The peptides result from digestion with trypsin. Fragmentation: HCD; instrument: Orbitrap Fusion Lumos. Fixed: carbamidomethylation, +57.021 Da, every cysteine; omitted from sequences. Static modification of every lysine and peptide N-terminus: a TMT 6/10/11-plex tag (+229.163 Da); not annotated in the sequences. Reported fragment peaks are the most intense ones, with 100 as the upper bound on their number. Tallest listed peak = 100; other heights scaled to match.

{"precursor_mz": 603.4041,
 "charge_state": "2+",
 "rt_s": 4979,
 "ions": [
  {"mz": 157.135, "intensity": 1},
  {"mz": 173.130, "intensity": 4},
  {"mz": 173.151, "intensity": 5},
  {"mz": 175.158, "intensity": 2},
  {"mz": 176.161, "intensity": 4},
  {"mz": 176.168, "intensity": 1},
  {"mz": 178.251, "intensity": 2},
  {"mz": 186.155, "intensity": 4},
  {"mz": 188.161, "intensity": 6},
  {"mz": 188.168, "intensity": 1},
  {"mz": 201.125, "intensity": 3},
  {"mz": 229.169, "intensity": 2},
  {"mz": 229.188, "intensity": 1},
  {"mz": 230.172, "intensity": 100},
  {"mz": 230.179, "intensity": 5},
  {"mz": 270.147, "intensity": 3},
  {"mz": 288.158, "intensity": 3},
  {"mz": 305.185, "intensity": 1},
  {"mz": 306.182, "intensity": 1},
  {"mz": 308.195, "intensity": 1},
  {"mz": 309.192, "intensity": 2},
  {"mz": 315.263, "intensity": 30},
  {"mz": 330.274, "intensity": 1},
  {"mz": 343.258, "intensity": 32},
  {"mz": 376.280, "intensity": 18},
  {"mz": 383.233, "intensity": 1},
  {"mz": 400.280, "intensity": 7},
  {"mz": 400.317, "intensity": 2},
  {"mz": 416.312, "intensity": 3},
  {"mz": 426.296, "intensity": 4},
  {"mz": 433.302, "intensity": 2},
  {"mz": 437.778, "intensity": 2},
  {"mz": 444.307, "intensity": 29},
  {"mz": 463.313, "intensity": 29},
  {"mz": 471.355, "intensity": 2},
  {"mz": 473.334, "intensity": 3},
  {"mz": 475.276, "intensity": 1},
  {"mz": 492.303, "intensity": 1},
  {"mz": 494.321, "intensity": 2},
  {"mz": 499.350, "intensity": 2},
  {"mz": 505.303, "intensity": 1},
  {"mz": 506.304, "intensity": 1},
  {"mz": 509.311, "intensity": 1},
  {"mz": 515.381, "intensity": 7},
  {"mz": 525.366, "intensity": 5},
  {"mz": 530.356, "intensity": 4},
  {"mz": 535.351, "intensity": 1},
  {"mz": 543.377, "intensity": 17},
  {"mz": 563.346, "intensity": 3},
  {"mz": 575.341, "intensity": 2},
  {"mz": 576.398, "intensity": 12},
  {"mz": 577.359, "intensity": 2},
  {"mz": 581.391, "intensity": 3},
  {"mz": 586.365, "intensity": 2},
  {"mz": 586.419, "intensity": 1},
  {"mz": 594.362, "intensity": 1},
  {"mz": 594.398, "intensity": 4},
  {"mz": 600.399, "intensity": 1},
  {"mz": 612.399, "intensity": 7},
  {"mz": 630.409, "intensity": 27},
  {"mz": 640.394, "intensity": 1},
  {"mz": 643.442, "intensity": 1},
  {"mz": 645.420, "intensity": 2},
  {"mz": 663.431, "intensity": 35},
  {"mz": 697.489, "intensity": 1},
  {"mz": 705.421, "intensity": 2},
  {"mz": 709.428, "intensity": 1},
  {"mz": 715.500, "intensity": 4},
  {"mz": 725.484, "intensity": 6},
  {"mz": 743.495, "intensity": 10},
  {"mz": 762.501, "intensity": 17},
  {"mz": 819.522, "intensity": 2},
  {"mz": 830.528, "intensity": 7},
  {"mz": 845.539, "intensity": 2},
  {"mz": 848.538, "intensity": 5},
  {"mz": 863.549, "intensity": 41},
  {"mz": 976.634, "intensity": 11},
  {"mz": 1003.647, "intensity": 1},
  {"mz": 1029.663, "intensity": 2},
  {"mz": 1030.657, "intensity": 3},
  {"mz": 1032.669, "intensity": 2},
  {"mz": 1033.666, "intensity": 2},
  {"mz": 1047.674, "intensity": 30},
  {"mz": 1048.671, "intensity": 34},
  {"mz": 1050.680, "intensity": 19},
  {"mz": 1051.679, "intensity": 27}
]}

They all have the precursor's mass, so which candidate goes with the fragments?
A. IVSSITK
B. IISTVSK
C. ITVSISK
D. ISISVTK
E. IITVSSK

The answer is C.

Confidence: 0.99
Explained peaks:
y1 376.280
y2 463.313
y3 576.398
y4 663.431
y5 762.501
y6 863.549
b1 343.258
b2 444.307
b3 543.377
b4 630.409
b5 743.495
b6 830.528
y4-18 645.420
y6-18 845.539
b2-18 426.296
b3-18 525.366
b4-18 612.399
b5-18 725.484
a1 315.263
a2 416.312
a3 515.381
a5 715.500
prec-18^2 594.398
int TV-28 173.130
int TV 201.125
int TVS-18 270.147
int TVS 288.158
intact tag 230.172